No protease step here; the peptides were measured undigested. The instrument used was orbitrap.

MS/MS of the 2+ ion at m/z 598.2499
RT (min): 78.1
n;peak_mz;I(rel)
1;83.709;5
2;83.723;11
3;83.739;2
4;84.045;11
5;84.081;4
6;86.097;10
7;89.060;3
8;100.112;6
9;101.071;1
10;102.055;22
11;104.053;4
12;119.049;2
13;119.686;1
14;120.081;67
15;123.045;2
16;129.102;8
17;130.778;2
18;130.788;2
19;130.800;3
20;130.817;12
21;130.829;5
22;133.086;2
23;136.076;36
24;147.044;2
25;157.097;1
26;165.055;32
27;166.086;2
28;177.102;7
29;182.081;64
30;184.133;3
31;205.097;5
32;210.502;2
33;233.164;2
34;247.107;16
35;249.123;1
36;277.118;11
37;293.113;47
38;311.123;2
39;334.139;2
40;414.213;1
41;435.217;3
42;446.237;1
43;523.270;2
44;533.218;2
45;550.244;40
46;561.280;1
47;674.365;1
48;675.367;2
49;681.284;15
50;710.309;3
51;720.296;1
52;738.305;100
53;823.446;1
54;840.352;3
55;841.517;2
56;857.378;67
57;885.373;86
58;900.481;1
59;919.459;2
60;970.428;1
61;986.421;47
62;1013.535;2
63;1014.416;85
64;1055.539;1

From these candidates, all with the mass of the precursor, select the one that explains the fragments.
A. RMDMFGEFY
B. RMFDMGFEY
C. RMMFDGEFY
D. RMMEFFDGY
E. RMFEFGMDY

The answer is B, RMFDMGFEY.

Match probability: 99%
What each peak is: y1 182.08, y2 311.12, b3 435.22, b4 550.24, b5 681.28, b6 738.31, b7 885.37, b8 1014.42, y2-H2O 293.11, b4-NH3 533.22, b6-H2O 720.30, a6 710.31, a7 857.38, a8 986.42, int GF-CO 177.10, int GF 205.10, int FE-CO 249.12, int FE 277.12, int GFE 334.14, immonium E-H2O 84.05, immonium E 102.06, immonium M 104.05, immonium F 120.08, immonium Y 136.08